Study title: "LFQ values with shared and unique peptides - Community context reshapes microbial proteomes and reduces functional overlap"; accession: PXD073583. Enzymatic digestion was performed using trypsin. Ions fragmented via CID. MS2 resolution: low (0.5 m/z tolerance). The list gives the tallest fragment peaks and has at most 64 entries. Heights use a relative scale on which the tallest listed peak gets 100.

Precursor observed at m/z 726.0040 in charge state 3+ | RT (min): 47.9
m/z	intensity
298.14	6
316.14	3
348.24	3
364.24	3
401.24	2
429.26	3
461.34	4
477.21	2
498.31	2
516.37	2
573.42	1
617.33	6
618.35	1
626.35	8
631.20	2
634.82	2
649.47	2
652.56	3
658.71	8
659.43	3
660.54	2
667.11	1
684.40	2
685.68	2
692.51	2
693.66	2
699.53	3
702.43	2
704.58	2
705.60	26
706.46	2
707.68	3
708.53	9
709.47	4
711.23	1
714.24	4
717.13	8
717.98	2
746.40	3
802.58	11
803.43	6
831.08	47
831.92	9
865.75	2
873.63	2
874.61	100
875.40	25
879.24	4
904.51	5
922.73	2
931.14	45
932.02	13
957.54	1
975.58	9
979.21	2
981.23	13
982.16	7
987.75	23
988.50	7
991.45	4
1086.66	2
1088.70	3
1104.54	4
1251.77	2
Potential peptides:
1. TTLISGFPGENADDHNQTMK	90%
Precursor error: -0.0 ppm | Share of listed intensity explained: 52% | Backbone bonds with an ion: 6 of 19 | Organism: Butyrivibrio fibrisolvens | Precursor neutral mass: 2174.990 Da
Labelled peaks: b3-H2O+ (298.14), b3+ (316.14), b4+ (429.26), b5+ (516.37), y18+++ (658.71), b7-H2O+ (702.43), y14++ (802.58), y15++ (831.08), y16++ or b9+ (874.61), y17++ (931.14), y18++ (987.75), y8+ (988.50)